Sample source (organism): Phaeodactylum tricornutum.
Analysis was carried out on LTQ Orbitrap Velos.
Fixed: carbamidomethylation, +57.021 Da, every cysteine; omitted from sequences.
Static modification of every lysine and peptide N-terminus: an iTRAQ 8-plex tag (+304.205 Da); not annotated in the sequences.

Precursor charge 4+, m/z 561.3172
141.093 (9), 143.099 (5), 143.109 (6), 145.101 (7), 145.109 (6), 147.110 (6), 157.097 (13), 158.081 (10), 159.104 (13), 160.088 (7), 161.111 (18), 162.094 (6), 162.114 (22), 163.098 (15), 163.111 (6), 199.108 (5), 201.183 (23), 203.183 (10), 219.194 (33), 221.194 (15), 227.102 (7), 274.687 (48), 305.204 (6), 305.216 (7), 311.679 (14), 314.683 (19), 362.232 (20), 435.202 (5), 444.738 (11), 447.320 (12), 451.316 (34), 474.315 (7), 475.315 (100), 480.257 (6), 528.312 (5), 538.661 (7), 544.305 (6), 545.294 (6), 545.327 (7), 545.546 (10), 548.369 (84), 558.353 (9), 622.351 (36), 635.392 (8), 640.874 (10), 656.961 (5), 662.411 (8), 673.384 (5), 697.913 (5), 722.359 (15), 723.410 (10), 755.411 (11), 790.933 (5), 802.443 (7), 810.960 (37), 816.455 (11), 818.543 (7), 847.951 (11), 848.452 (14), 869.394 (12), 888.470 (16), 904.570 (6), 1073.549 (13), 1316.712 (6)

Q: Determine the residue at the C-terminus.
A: Lysine [K].

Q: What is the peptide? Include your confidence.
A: GLM[+15.9949]PEKNDANPK (99%)

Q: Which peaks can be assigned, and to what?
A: 451.32 y1, 548.37 y2, 274.69 y2++, 662.41 y3, 810.96 y9++, 362.23 b1, 475.32 b2, 622.35 b3, 848.45 b5, 640.87 b6++, 755.41 b8++, 790.93 b9++, 847.95 b10++, 802.44 y9-NH3++, 558.35 b3-CH4SO, 447.32 a2, 545.33 precursor-CH4SO++++, 199.11 int(PE-CO), 227.10 int(PE), 888.47 int(PEKND), 305.22 cleaved tag

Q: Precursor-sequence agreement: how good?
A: The m/z should be 561.3212 in theory, so the error is -7.1 ppm.

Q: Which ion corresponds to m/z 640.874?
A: Identity of m/z 640.874: b6++ - the first 6 residues (GLMPEK), charge 2+.

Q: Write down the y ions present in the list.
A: y1, y2, y3 and y9.